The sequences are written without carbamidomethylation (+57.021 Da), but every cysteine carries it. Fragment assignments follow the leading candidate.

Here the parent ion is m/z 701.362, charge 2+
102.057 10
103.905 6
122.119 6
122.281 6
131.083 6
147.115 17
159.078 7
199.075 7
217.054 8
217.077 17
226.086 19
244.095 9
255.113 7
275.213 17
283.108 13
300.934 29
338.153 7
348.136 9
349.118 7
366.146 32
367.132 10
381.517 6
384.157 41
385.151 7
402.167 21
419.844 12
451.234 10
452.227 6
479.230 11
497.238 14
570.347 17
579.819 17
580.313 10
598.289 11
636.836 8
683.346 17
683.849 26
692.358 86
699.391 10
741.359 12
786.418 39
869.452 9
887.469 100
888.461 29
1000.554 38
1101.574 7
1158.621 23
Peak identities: 102.057 = a(1)+, 131.083 = GT-CO internal, 147.115 = y(1)+, 159.078 = GT internal, 226.086 = b(2)-H2O+, 244.095 = b(2)+, 275.213 = y(2)+, 283.108 = b(3)-H2O+, 384.157 = b(4)-H2O+, 402.167 = b(4)+, 497.238 = b(5)-H2O+, 570.347 = y(5)+, 579.819 = y(11)++, 598.289 = b(6)-H2O+, 636.836 = y(12)++, 692.358 = parent-H2O++, 699.391 = y(6)+, 786.418 = y(7)+, 869.452 = y(8)-H2O+, 887.469 = y(8)+, 1000.554 = y(9)+, 1158.621 = y(11)+
Ranking:
1. ENGTITSETGHKK (prob. 0.99)
PTMs: none
Calculated mass: 1400.6896 Da
Share of listed intensity explained: 64%
Species: Brochothrix thermosphacta
Observed mass: 1400.709 Da
Specificity: one end was not made by the enzyme
Stretches of unproven order: G3-T4, T9-H11

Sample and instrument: Conditions of this sample: material: bacterial cells; medium: meat simulation medium; time: exponential growth phase. Proteolysis was carried out with trypsin. The measurements used Q Exactive HF-X as the mass spectrometer and HCD for fragmentation.